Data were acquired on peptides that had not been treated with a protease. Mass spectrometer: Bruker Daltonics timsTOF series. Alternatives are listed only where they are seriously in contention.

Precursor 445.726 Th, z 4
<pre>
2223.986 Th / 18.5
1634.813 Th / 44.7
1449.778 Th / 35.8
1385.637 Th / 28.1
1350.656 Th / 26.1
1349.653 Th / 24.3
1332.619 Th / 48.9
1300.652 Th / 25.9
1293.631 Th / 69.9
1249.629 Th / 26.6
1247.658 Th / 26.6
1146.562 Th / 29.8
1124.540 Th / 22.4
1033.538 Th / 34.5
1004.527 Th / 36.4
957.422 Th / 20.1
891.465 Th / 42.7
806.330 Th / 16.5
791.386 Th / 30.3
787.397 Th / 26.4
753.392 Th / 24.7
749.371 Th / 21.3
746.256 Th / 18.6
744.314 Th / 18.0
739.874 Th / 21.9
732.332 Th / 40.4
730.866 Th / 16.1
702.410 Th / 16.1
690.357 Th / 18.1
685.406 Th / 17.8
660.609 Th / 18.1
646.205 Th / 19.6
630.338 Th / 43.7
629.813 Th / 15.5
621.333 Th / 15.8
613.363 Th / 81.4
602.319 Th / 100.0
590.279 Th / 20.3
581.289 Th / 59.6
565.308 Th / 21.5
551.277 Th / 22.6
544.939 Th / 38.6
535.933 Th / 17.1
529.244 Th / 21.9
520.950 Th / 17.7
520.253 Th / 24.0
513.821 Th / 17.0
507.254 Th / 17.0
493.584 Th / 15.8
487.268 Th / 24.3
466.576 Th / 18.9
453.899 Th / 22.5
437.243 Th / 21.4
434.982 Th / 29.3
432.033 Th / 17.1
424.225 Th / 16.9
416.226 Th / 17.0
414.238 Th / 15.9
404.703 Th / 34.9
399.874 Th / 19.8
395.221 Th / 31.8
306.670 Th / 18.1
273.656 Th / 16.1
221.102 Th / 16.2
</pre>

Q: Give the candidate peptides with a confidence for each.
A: FGPKGFGRGGAESHTFK (confidence 99%)

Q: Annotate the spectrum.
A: 395.22 = y3, 424.23 = b8 2+, 487.27 = b5, 493.58 = y14 3+, 544.94 = y16 3+, 581.29 = b12 2+, 730.87 = y14-H2O 2+, 739.87 = y14 2+, 1146.56 = y11, 1293.63 = y12, 1332.62 = y13-H2O, 1350.66 = y13, 1385.64 = b14

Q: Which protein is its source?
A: Cysteine-rich protein 1 (CRIP1, P50238), residues 61 to 77.

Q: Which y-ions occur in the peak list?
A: y3, y11, y12, y13, y14 and y16.

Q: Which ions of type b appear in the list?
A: b5, b8, b12 and b14.

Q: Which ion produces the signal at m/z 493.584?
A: Ion: y14 3+. m/z: 493.584. Corresponds to the last 14 residues (KGFGRGGAESHTFK), charge 3+.